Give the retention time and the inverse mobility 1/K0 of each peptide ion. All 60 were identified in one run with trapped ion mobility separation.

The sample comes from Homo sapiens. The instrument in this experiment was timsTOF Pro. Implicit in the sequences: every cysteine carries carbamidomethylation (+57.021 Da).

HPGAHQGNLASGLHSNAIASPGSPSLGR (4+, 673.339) RT 38.8 min; 1/K0 = 0.937
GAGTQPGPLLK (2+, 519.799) RT 32.4 min; 1/K0 = 0.860
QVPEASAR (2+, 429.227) RT 13.0 min; 1/K0 = 0.812
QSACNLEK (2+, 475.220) RT 6.5 min; 1/K0 = 0.820
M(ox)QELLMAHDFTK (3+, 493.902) RT 47.4 min; 1/K0 = 0.818
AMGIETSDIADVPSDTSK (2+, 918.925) RT 56.3 min; 1/K0 = 1.104
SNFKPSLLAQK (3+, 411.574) RT 35.9 min; 1/K0 = 0.764
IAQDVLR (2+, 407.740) RT 29.1 min; 1/K0 = 0.773
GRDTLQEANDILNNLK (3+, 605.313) RT 67.8 min; 1/K0 = 0.834
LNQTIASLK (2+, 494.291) RT 36.0 min; 1/K0 = 0.842
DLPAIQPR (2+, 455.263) RT 42.1 min; 1/K0 = 0.812
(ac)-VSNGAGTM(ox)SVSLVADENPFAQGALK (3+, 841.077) RT 65.2 min; 1/K0 = 0.990
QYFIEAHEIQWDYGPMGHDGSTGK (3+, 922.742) RT 67.2 min; 1/K0 = 1.034
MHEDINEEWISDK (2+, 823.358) RT 46.0 min; 1/K0 = 1.054
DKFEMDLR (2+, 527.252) RT 40.1 min; 1/K0 = 0.870
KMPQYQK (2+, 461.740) RT 3.9 min; 1/K0 = 0.802
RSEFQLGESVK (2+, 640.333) RT 34.0 min; 1/K0 = 0.945
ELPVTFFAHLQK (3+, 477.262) RT 70.4 min; 1/K0 = 0.815
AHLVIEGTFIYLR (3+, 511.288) RT 74.5 min; 1/K0 = 0.845
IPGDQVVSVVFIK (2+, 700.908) RT 76.9 min; 1/K0 = 0.993
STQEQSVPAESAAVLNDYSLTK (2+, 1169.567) RT 66.1 min; 1/K0 = 1.256
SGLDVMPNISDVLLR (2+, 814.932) RT 94.6 min; 1/K0 = 1.089
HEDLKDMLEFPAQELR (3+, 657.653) RT 72.6 min; 1/K0 = 0.888
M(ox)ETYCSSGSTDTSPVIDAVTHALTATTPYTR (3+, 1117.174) RT 90.6 min; 1/K0 = 1.114
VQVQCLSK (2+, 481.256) RT 25.5 min; 1/K0 = 0.824
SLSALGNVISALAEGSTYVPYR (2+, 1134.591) RT 104.2 min; 1/K0 = 1.282
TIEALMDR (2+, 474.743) RT 43.2 min; 1/K0 = 0.800
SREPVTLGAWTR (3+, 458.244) RT 43.8 min; 1/K0 = 0.792
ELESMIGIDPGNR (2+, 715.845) RT 59.9 min; 1/K0 = 0.979
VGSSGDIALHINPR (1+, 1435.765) RT 41.4 min; 1/K0 = 1.134
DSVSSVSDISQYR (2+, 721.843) RT 47.4 min; 1/K0 = 0.994
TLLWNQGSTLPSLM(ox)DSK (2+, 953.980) RT 83.6 min; 1/K0 = 1.218
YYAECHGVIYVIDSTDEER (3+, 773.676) RT 56.9 min; 1/K0 = 0.922
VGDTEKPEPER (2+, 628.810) RT 24.6 min; 1/K0 = 0.914
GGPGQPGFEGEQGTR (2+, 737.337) RT 28.0 min; 1/K0 = 0.965
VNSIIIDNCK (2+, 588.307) RT 37.7 min; 1/K0 = 0.918
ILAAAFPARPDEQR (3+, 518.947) RT 44.7 min; 1/K0 = 0.835
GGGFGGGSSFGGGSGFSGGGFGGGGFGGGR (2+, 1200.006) RT 67.5 min; 1/K0 = 1.239
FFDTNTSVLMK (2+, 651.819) RT 62.0 min; 1/K0 = 0.965
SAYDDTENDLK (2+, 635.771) RT 31.0 min; 1/K0 = 0.933
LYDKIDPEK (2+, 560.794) RT 28.8 min; 1/K0 = 0.882
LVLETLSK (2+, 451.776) RT 45.9 min; 1/K0 = 0.801
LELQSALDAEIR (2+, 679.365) RT 66.4 min; 1/K0 = 0.998
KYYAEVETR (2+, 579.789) RT 21.8 min; 1/K0 = 0.935
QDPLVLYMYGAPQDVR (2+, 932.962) RT 78.6 min; 1/K0 = 1.134
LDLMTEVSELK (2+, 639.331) RT 76.4 min; 1/K0 = 0.947
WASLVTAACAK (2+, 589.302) RT 48.0 min; 1/K0 = 0.910
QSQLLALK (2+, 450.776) RT 41.7 min; 1/K0 = 0.833
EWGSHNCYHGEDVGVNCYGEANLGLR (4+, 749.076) RT 53.7 min; 1/K0 = 0.997
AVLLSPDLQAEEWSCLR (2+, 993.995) RT 82.4 min; 1/K0 = 1.172
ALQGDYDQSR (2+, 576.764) RT 21.8 min; 1/K0 = 0.880
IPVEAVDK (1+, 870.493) RT 37.9 min; 1/K0 = 1.224
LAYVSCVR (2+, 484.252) RT 36.0 min; 1/K0 = 0.840
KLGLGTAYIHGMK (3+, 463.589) RT 39.6 min; 1/K0 = 0.805
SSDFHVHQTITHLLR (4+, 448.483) RT 44.0 min; 1/K0 = 0.786
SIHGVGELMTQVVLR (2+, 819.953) RT 69.4 min; 1/K0 = 1.069
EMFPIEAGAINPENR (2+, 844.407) RT 67.9 min; 1/K0 = 1.079
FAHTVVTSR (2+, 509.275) RT 19.8 min; 1/K0 = 0.865
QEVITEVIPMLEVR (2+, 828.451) RT 90.7 min; 1/K0 = 1.068
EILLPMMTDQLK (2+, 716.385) RT 81.3 min; 1/K0 = 1.005